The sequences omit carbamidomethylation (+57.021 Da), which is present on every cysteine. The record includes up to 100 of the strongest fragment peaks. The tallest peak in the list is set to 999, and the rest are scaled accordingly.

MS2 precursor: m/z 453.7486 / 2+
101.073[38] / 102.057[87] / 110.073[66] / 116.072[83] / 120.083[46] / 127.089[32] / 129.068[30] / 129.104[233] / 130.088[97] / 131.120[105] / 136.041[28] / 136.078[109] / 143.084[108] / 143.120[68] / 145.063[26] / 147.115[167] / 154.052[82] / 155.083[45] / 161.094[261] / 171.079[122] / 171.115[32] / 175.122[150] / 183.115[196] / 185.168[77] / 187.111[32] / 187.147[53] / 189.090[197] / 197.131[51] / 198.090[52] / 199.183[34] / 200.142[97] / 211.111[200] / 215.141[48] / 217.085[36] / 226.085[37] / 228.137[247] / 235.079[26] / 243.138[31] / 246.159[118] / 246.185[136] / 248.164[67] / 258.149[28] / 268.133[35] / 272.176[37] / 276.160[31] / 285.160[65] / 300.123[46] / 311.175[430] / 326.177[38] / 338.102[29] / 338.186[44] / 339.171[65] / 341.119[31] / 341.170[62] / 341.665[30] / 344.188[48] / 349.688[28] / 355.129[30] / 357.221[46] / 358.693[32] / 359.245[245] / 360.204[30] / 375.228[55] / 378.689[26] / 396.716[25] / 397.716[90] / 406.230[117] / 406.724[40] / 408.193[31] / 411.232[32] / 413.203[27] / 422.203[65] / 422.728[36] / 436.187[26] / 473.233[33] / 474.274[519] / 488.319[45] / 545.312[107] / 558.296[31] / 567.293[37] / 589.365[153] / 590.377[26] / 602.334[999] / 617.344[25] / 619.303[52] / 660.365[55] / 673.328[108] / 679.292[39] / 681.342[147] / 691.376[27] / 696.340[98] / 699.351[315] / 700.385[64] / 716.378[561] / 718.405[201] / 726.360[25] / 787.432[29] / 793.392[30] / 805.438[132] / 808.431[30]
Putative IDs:
1. TSETIEVK: 99%
Modified residues: none
Calculated mass: 905.4706 Da
Precursor error: +13.3 ppm
Share of listed intensity explained: 21%
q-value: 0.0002
Observed mass: 905.483 Da
Annotation: 161.094: a2, 129.104: y1-H2O, 718.405: y6, 189.090: b2, 147.115: y1, 589.365: y5, 246.185: y2, 805.438: y7, 171.079: b2-H2O, 130.088: y1-NH3, 102.057: E immonium, 375.228: y3, 300.123: b3-H2O, 357.221: y3-H2O, 488.319: y4, 787.432: y7-H2O

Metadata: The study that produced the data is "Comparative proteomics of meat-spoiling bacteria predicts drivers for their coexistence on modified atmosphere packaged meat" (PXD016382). Experimental condition: material: bacterial cells; medium: meat simulation medium; time: exponential growth phase. The peptides result from digestion with trypsin. Which instrument and fragmentation? Q Exactive HF-X and HCD.